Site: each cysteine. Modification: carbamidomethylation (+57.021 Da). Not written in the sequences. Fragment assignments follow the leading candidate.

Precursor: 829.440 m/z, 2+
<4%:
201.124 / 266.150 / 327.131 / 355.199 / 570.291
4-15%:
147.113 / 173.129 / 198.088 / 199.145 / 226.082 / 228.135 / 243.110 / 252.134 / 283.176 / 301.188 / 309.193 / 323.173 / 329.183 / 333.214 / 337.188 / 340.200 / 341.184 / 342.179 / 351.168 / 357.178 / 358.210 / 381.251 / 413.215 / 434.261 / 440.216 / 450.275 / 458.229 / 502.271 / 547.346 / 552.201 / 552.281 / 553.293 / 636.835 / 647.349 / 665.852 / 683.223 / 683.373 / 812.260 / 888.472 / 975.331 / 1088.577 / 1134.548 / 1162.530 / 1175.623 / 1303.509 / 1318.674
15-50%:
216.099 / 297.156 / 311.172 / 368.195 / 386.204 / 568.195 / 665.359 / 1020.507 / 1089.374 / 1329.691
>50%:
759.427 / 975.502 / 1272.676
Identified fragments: 147.11 -> y1, 173.13 -> int(SL-28), 198.09 -> b3-18, 201.12 -> int(SL), 216.10 -> b3, 301.19 -> a4, 311.17 -> b4-18, 329.18 -> b4, 333.21 -> y3, 355.20 -> int(SLGP), 358.21 -> a5, 368.20 -> b5-18, 386.20 -> b5, 434.26 -> y4, 547.35 -> y5, 552.28 -> b7-18, 570.29 -> b7, 636.84 -> y12^2, 665.36 -> y13^2, 683.37 -> b8, 759.43 -> y7, 888.47 -> y8, 975.50 -> y9, 1088.58 -> y10, 1175.62 -> y11, 1272.68 -> y12, 1329.69 -> y13
Putative peptide: GASLGPSISEPDLTSVK
Chance of being right: 99%
Monoisotopic mass: 1656.8570 Da
Explained intensity: 60%
Protein: Tyrosine-protein phosphatase non-receptor type 14 (PTPN14, Q15678)
Taxon: Homo sapiens
Neutral mass: 1656.865 Da

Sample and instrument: Material from Homo sapiens was analysed. These are HCD spectra.